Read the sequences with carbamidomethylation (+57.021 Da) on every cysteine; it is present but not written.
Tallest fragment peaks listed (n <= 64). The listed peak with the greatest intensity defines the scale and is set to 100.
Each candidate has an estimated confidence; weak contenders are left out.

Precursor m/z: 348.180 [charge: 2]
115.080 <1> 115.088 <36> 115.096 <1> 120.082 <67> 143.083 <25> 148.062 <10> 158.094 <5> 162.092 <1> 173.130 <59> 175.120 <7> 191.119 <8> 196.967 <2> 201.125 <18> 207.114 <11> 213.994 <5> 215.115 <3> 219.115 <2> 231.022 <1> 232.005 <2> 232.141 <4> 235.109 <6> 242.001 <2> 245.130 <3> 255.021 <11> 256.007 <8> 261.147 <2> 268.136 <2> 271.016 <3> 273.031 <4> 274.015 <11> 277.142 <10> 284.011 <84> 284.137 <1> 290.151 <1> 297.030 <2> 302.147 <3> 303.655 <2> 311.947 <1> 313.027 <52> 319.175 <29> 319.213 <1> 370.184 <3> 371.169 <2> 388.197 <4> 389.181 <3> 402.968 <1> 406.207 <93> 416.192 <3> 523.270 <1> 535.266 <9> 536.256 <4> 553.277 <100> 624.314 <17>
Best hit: AAFSSGR
Reliability: secure, 99%
Lower-ranked matches: none in contention
Mods: none | Share of listed intensity explained: 60% | Measured neutral mass: 694.345 Da
Ion assignments: 553.277 -> y5; 406.207 -> y4; 120.082 -> imm. F; 115.088 -> a2; 319.175 -> y3; 143.083 -> b2; 624.314 -> y6; 207.114 -> internal FS-CO; 277.142 -> y5²⁺; 535.266 -> y5-H2O; 191.119 -> internal AF-CO; 175.120 -> y1; 235.109 -> internal FS; 158.094 -> y1-NH3; 536.256 -> y5-NH3; 232.141 -> y2; 388.197 -> y4-H2O; 389.181 -> y4-NH3; 215.115 -> y2-NH3; 302.147 -> y3-NH3; 219.115 -> internal AF; 303.655 -> y6-H2O²⁺; 268.136 -> y5-H2O²⁺; 290.151 -> b3

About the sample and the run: This one is from Homo sapiens. Digestion of the proteins employed trypsin. Tandem mass spectra were obtained by HCD.